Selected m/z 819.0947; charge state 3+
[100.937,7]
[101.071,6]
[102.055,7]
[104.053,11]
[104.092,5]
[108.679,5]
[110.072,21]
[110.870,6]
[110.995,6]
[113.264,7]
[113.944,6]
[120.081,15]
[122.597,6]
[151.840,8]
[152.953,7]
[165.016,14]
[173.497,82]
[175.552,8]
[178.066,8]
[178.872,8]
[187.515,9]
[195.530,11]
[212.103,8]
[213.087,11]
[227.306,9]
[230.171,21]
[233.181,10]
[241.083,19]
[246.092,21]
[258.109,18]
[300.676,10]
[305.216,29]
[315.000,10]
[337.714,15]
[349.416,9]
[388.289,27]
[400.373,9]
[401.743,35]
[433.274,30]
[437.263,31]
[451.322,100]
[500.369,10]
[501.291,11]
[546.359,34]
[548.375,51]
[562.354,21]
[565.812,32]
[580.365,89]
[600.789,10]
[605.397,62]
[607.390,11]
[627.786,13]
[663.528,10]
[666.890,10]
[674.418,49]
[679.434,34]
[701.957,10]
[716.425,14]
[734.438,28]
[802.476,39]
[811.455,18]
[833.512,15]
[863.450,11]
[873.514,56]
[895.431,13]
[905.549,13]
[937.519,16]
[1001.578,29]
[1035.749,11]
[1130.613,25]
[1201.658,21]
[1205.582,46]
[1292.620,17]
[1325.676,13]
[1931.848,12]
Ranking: {"(tmtpro)-QLQQAQEAGMEEEVEK(tmtpro)": "99%"}
Error: +2.7 ppm; Intensity explained: 40%; Cleavages seen: 12 of 15; Organism: Mus musculus; Precursor neutral mass: 2454.262 Da
Ion assignments: 101.07 [immonium Q] | 102.06 [immonium E] | 104.05 [immonium M] | 258.11 [internal EAG] | 305.22 [intact tag] | 433.27 [b1] | 451.32 [y1] | 546.36 [b2] | 562.35 [y2-H2O] | 580.37 [y2] | 674.42 [b3] | 679.43 [y3] | 802.48 [b4] | 873.51 [b5] | 937.52 [y5] | 1001.58 [b6] | 1130.61 [b7] | 1201.66 [b8]

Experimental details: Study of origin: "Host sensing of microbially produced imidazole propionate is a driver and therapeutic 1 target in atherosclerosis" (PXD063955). Material from Mus musculus was analysed. The proteins were cleaved with trypsin. Note that the data were acquired on Orbitrap Fusion with HCD fragmentation.